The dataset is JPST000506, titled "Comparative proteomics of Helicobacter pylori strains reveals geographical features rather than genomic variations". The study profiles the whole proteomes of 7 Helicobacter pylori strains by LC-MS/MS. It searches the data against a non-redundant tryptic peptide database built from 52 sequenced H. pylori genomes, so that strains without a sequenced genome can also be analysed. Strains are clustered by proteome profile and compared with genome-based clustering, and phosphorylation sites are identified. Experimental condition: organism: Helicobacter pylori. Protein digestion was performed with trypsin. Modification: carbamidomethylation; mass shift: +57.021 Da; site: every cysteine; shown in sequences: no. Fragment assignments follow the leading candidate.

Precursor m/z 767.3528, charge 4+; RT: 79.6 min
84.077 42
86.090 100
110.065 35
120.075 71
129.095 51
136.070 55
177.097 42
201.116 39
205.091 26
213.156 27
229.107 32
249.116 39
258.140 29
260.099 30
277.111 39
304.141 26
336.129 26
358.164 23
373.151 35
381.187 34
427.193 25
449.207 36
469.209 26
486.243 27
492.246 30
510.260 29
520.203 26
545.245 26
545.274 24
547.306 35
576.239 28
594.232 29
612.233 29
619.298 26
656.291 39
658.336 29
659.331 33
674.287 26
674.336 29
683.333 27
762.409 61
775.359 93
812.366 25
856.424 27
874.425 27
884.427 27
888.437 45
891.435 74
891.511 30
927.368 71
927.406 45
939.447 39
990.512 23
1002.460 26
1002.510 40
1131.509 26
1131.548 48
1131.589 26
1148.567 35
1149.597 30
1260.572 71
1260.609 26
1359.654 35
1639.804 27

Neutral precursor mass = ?
Using (m/z − 1.00728) × 4, the mass is 3065.382 Da.

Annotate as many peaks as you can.
249.116 (a2), 277.111 (b2), 358.164 (int. VEE), 449.207 (int. GYDL), 545.245 (y4), 594.232 (b5-H2O), 612.233 (b5), 656.291 (y5-H2O), 674.287 (y5), 775.359 (y6), 812.366 (b7), 884.427 (y15++), 888.437 (y7), 927.368 (b8), 939.447 (y16-H2O++), 1002.460 (y8), 1131.509 (y9), 1260.572 (y10), 1359.654 (y11)

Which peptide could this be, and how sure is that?
* FEGYDLSDIMQGFGFVEENLTECTHK, probability 99%

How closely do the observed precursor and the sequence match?
m/z calculated: 767.3428. Resulting error: +13.0 ppm.

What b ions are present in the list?
b2, b5, b7 and b8.